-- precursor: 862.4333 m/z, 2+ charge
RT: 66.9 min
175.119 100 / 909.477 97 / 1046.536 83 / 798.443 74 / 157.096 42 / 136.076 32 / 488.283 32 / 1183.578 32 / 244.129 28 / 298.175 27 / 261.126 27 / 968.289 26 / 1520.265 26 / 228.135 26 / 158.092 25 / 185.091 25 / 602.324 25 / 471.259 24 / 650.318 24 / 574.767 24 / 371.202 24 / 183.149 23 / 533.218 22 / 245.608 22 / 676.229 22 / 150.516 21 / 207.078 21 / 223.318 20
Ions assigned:
175.119: y1
909.477: y9
1046.536: y10
1183.578: y11
185.091: b2
298.175: b3
158.092: y1-NH3
157.096: a2
Best hit: SPLENHHSAASFSALR, 0.90
Formula: C74H114N24O24
Calculated monoisotopic mass: 1722.8438 Da
Error: +4.8 ppm
Explained intensity: 44%
Bonds covered: 6 of 15
Order not shown by the fragments: S1-P2, E4-N5, S8-L15

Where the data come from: Sample: Chlamydomonas reinhardtii. The sample: strain: M32; genotype: wild type; material: isolated cilia. Digestion enzyme: trypsin. Note that the data were acquired on Q Exactive HF with HCD fragmentation.